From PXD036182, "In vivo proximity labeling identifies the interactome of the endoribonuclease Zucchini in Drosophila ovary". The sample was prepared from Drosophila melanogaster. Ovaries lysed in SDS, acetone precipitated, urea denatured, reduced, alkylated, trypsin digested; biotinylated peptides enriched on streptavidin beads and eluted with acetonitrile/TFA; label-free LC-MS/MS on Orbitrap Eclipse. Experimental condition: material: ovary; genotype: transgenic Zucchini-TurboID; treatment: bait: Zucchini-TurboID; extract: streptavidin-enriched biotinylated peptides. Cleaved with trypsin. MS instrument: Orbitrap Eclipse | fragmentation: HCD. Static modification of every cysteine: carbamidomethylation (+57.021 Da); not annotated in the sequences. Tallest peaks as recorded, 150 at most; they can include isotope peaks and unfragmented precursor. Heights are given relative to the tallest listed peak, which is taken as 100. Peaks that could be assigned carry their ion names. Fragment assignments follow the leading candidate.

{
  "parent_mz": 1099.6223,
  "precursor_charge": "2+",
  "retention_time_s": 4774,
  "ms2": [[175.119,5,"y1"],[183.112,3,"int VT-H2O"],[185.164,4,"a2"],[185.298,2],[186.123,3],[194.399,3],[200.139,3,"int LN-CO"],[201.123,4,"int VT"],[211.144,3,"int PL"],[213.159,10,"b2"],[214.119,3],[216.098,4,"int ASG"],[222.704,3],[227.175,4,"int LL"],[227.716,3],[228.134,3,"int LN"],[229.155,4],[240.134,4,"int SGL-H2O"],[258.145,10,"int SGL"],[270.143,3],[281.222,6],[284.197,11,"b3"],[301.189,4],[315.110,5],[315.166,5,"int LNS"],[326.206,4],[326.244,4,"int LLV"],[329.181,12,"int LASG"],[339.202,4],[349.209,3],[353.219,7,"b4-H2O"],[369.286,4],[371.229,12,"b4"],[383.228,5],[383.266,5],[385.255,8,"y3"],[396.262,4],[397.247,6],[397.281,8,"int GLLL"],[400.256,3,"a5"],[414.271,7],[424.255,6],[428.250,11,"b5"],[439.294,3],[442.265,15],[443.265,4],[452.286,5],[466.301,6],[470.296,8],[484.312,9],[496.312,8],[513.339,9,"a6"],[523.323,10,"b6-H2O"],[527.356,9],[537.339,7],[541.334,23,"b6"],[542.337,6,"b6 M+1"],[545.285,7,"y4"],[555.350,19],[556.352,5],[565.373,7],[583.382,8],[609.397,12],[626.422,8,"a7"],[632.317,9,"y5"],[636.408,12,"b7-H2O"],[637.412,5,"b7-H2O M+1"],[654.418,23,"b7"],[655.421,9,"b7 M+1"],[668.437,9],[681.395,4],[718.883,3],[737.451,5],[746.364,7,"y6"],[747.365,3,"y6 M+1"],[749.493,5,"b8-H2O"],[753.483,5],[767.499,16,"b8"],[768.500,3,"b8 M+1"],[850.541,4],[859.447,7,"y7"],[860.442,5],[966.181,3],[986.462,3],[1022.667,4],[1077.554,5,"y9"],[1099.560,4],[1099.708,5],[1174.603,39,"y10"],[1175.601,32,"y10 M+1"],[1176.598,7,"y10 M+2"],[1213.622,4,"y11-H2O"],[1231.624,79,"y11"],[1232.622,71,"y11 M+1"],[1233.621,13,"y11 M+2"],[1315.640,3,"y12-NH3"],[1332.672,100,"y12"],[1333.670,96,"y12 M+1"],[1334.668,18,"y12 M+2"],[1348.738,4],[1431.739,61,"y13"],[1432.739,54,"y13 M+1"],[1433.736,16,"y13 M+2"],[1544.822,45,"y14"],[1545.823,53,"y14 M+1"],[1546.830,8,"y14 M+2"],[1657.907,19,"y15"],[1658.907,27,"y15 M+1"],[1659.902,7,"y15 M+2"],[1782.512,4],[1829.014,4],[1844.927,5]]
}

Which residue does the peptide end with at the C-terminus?
Residue: arginine (R).

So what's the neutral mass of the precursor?
Neutral mass = 2 × (m/z − 1.00728) = 2197.230 Da.

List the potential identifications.
* VLASGLLLVTGPFALNSCPLR [confident]

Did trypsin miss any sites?
None were missed.